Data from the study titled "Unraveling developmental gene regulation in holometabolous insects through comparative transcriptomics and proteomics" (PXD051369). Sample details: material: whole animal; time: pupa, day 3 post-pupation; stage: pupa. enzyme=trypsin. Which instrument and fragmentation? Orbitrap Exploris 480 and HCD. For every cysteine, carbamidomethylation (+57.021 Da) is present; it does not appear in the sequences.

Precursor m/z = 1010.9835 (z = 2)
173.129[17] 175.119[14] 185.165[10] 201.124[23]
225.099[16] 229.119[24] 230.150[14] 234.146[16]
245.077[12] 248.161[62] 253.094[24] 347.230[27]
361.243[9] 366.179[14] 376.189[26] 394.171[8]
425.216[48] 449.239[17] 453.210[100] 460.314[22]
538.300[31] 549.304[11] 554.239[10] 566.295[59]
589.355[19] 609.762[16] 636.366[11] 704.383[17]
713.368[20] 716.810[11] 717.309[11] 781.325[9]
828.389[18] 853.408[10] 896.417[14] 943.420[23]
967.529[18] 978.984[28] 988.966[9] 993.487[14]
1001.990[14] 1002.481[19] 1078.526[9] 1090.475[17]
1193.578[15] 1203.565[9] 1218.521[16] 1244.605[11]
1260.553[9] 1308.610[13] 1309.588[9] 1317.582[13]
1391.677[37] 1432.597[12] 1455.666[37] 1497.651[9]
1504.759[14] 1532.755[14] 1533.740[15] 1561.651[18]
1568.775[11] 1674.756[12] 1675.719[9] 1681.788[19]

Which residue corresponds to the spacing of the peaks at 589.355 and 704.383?
gap=115.028; residue=aspartate (D); residue mass=115.027

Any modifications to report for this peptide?
Affirmative: oxidation on M9.

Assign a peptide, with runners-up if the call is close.
1) SIDHIFDDM[+15.9949]QVDELVTK (prob. 99%)

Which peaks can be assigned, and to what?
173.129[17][a2] 175.119[14][?] 185.165[10][?] 201.124[23][b2]
225.099[16][int(DH-CO)] 229.119[24][int(ID)] 230.150[14][y2-H2O] 234.146[16][?]
245.077[12][int(DE)] 248.161[62][y2] 253.094[24][int(DH)] 347.230[27][y3]
361.243[9][?] 366.179[14][int(IDH)] 376.189[26][int(IFD)] 394.171[8][?]
425.216[48][a4] 449.239[17][?] 453.210[100][b4] 460.314[22][y4]
538.300[31][a5] 549.304[11][?] 554.239[10][?] 566.295[59][b5]
589.355[19][y5] 609.762[16][b10^2] 636.366[11][?] 704.383[17][y6]
713.368[20][b6] 716.810[11][b12^2] 717.309[11][b12^2+i] 781.325[9][b13^2]
828.389[18][b7] 853.408[10][y14^2] 896.417[14][?] 943.420[23][b8]
967.529[18][?] 978.984[28][p-CH4SO^2] 988.966[9][?] 993.487[14][?]
1001.990[14][p-H2O^2] 1002.481[19][p-NH3^2] 1078.526[9][?] 1090.475[17][?]
1193.578[15][y10] 1203.565[9][?] 1218.521[16][b10] 1244.605[11][y11-CH4SO]
1260.553[9][?] 1308.610[13][y11] 1309.588[9][?] 1317.582[13][b11]
1391.677[37][y12-CH4SO] 1432.597[12][b12] 1455.666[37][y12] 1497.651[9][b13-CH4SO]
1504.759[14][y13-CH4SO] 1532.755[14][?] 1533.740[15][?] 1561.651[18][b13]
1568.775[11][y13] 1674.756[12][b14] 1675.719[9][?] 1681.788[19][?]

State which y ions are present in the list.
y2, y3, y4, y5, y6, y10, y11, y12, y13 and y14.